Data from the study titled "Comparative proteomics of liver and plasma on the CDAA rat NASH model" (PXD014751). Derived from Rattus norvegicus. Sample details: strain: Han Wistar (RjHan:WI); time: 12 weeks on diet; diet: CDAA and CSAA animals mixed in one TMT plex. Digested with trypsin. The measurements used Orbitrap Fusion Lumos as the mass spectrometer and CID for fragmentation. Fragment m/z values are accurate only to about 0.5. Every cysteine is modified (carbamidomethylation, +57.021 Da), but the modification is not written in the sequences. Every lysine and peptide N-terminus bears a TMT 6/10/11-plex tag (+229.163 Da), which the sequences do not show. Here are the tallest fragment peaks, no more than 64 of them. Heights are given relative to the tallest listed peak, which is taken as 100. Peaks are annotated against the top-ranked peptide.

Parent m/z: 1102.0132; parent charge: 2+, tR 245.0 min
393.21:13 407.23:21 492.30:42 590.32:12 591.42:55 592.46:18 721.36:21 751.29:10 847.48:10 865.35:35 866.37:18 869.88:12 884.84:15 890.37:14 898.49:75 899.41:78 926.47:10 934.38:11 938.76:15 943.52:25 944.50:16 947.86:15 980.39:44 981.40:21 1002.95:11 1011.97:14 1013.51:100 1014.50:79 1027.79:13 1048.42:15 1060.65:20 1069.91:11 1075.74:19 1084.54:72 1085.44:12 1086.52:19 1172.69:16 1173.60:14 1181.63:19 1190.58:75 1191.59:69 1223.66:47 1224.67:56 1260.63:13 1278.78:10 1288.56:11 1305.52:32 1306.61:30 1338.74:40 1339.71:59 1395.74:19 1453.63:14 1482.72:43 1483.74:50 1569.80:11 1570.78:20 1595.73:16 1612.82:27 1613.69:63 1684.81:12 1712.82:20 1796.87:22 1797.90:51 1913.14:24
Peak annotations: 407.23 y3 +DCL, 721.36 y6 +SNI, 865.35 y8 +GS, 980.39 y9 +D, 1190.58 y11 +PL, 1305.52 y12 +D, 1612.82 y14 +CF, 393.21 b1 +Y, 492.30 b2 +V, 591.42 b3 +V, 751.29 b4 +C, 898.49 b5 +F, 1013.51 b6 +D, 1223.66 b8 +PL, 1338.74 b9 +D, 1395.74 b10 +G, 1482.72 b11 +S, 1569.80 b12 +S, 1796.87 b14 +NI, 1288.56 y12-NH3, 1595.73 y14-NH3, 592.46 b3+i, 866.37 y8+i, 981.40 y9+i, 1014.50 b6+i, 1191.59 y11+i, 1306.61 y12+i
Proposed sequence: YVVCFDPLDGSSNIDCL
Confidence in the match: 0.99
PTMs: only the fixed ones; Precursor mass error: -2.6 ppm; Intensity explained: 53%; Backbone bonds with an ion: 12 of 16; Observed mass: 2202.012 Da